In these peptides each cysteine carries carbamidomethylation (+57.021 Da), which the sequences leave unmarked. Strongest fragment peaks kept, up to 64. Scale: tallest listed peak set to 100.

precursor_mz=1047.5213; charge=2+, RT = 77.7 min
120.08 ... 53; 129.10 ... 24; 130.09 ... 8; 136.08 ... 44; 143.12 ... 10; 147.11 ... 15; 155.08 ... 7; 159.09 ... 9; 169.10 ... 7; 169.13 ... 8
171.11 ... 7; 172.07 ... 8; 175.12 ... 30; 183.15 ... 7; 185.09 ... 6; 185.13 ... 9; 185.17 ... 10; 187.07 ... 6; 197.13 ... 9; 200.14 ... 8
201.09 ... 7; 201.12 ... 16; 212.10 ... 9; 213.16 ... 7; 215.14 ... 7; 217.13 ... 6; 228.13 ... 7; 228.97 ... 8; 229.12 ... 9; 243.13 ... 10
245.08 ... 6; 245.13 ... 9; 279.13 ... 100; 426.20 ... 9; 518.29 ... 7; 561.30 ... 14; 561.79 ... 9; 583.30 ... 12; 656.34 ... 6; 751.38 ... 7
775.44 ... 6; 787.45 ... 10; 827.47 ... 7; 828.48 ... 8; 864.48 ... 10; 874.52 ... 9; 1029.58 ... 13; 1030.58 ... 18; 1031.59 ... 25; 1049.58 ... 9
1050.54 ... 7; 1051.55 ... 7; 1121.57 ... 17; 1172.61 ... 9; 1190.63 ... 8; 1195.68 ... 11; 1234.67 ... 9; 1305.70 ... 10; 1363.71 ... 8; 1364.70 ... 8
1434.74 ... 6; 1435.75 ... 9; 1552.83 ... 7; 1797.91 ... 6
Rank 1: LQHGFPALGEALEAFSFPY, probability 0.99
Modifications: none; Formula: C101H140N22O27; Calculated mass: 2093.0258 Da; Matched intensity: 42%; Bonds covered: 10 of 18; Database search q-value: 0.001; Measured neutral mass: 2093.028 Da; Specificity: one end was not made by the enzyme
Interpreted peaks:
120.08 → imm. F
136.08 → imm. Y
279.13 → y2
426.20 → y3
561.30 → b11^2+
583.30 → b5
751.38 → b7
864.48 → b8
1050.54 → b10
1051.55 → b10 isotope
1121.57 → b11
1234.67 → b12
1363.71 → b13
1364.70 → b13 isotope
1434.74 → b14
1435.75 → b14 isotope
1797.91 → b17-18

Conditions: Sample conditions: organism: Metallosphaera javensis; material: whole cells; treatment: none (host monoculture). enzyme=trypsin. Note that the data were acquired on Orbitrap Exploris 480 with HCD fragmentation.